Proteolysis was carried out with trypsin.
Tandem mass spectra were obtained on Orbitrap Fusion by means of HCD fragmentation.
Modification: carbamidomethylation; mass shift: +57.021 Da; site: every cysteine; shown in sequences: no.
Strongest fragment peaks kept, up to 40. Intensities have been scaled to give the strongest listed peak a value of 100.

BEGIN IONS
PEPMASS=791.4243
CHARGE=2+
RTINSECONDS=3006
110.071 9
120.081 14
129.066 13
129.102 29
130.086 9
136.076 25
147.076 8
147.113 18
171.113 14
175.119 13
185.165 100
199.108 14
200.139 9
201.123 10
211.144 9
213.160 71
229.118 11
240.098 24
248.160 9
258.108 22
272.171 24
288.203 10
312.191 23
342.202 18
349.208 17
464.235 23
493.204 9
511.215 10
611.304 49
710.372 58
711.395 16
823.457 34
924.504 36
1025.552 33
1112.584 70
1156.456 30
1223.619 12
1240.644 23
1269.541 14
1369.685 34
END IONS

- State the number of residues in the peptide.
  A total of 14 residues.

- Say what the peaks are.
  120.08 imm F; 129.10 y_1-H2O; 130.09 y_1-NH3; 147.11 y_1; 185.17 a_2; 201.12 internal VE-CO; 213.16 b_2; 229.12 internal VE; 240.10 internal EQ-H2O; 248.16 y_2; 258.11 internal EQ; 342.20 b_3; 349.21 y_3; 464.24 y_4; 611.30 y_5; 710.37 y_6; 823.46 y_7; 924.50 y_8; 1025.55 y_9; 1112.58 y_10; 1223.62 y_11-NH3; 1240.64 y_11; 1369.69 y_12

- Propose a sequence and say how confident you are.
  LVEQSTTIVFDTTK
Est. probability: 99%